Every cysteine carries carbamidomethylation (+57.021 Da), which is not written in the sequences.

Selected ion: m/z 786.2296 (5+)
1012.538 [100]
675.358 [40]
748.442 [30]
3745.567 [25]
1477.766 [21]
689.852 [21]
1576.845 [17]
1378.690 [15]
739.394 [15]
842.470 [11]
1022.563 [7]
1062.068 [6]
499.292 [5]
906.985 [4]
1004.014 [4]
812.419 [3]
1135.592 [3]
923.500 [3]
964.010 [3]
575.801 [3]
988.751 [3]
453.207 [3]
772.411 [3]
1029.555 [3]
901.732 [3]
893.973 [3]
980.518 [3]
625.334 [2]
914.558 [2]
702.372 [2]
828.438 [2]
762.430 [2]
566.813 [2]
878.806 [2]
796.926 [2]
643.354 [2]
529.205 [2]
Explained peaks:
914.558  y8
1029.555  y9
748.442  y13 2+
499.292  y13 3+
842.470  y15 2+
906.985  y16 2+
964.010  y17 2+
1012.538  y18 2+
675.358  y18 3+
1062.068  y19 2+
739.394  b13 2+
1576.845  b14
1004.014  y18-NH3 2+
893.973  b16-H2O 2+
529.205  internal-PNEGM
ID: LTIPVNTVIHPEYVEVVPNEGMPLQKDQAKKGNLR
Match confidence: 0.90
Calculated monoisotopic mass: 3926.1088 Da
Explained intensity: 65%
Bond coverage: 10 of 34
Order not shown by the fragments: L1-Y13, E15-V16, G21-M22, P23-K26, Q28-R35

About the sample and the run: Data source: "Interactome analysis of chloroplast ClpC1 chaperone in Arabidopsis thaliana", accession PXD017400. Species of origin: Arabidopsis thaliana. Recorded for this sample: material: rosette leaf, StrepTactin affinity eluate. Protease used: trypsin. The spectra were recorded on Q Exactive.